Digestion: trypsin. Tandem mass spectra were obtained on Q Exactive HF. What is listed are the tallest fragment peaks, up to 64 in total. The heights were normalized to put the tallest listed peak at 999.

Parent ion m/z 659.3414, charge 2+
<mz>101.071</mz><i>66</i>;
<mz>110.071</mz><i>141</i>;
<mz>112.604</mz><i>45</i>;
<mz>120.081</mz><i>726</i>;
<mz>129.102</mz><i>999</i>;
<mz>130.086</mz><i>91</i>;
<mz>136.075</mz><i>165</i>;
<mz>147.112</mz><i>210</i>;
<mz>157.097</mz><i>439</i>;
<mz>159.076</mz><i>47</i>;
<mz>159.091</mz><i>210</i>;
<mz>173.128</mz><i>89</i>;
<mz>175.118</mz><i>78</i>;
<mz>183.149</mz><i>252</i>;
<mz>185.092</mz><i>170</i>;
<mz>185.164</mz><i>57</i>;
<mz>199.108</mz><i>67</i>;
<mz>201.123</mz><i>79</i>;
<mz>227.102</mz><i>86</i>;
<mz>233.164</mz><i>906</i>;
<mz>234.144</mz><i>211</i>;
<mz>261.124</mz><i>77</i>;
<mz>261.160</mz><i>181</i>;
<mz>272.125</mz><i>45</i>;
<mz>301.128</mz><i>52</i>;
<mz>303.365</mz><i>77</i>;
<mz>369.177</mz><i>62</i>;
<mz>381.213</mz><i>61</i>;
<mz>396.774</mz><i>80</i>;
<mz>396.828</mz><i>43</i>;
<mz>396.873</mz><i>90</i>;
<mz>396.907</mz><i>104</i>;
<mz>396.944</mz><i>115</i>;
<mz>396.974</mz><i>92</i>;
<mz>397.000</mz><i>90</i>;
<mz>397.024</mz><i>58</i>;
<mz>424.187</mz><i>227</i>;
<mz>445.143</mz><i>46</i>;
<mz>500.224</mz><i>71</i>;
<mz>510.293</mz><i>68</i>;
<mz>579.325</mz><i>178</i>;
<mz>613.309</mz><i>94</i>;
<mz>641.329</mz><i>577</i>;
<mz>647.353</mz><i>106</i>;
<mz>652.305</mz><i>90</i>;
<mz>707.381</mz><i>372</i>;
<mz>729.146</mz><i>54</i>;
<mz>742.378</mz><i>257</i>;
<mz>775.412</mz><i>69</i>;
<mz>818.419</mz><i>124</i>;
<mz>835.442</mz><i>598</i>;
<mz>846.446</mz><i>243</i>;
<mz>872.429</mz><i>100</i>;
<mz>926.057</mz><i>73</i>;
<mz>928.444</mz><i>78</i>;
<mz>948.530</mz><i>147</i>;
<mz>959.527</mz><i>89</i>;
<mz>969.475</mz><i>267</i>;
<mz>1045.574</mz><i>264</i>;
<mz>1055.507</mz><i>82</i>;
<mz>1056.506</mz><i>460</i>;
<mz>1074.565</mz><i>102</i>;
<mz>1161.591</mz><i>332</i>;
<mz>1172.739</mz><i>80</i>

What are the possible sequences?
GVSDLAQHYLSK
Assignment confidence: 0.99

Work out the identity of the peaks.
imm(Q)	101.071
imm(H)	110.071
a2	129.102
y1-NH3	130.086
imm(Y)	136.075
y1	147.112
b2	157.097
y2	234.144
int. AQHY	500.224
y4	510.293
y5	647.353
y6	775.412
y7	846.446
y8	959.527
y9	1074.565
y10	1161.591
Probable co-eluting peptide: FISPETPYYAK (2+, m/z 658.33): b2 261.160, y3 381.213, y5 641.329, y6 742.378, y9 1055.507